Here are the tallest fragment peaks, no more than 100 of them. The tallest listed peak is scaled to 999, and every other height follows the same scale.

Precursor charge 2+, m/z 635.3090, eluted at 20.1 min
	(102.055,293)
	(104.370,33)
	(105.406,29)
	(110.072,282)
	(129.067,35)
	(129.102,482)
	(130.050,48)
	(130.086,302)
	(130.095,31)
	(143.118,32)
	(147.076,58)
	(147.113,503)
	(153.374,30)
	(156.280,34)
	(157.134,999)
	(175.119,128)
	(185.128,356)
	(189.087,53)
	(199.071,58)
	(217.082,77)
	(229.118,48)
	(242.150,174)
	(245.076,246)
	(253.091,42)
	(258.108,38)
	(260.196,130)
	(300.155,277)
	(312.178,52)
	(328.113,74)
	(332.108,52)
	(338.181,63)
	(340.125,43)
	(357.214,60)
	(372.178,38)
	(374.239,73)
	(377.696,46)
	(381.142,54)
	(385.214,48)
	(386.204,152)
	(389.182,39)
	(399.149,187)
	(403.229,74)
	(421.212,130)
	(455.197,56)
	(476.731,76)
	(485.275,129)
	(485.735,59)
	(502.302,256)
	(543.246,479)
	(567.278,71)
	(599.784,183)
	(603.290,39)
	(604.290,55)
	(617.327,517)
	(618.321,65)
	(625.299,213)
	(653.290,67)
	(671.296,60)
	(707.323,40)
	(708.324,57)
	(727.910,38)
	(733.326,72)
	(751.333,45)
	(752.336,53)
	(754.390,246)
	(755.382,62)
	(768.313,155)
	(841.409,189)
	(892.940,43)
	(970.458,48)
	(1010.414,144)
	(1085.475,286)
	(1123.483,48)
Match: ALDESHN(deam)QNLK, high
Formula: C52H84N16O21 | Theoretical neutral mass: 1268.5997 Da | Explained intensity: 75% | Bond coverage: 10 of 10 | Protein: Serine/threonine-protein kinase 10 (STK10, O94804) | Position in protein: 901-911 | Organism: Homo sapiens | Neutral mass: 1268.603 Da
Peak identities:
* 102.06 = immonium E
* 110.07 = immonium H
* 129.10 = y1-H2O
* 130.09 = y1-NH3
* 147.11 = y1
* 157.13 = a2
* 185.13 = b2
* 189.09 = internal-ES-CO
* 199.07 = internal-ES-H2O
* 217.08 = internal-ES
* 229.12 = internal-LD
* 245.08 = internal-DE
* 253.09 = internal-HN(deam)
* 260.20 = y2
* 300.16 = b3
* 332.11 = internal-DES
* 340.13 = internal-SHN(deam)
* 357.21 = y3-NH3
* 374.24 = y3
* 377.70 = y6++
* 421.21 = y7++
* 476.73 = y8-H2O++
* 485.28 = y4-NH3
* 485.74 = y8++
* 502.30 = y4
* 543.25 = y9++
* 599.78 = y10++
* 617.33 = y5
* 653.29 = b6
* 754.39 = y6
* 768.31 = b7
* 841.41 = y7
* 970.46 = y8
* 1010.41 = b9
* 1085.48 = y9
* 1123.48 = b10

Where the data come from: Species: Homo sapiens. Sample details: material: peripheral blood mononuclear cell nuclear extract; treatment: none (nuclear proteome); extract: nuclear extract, FASP digest; method: label-free, SAX fractionation; fraction: SAX pH 8. Digestion enzyme: trypsin. These are HCD spectra.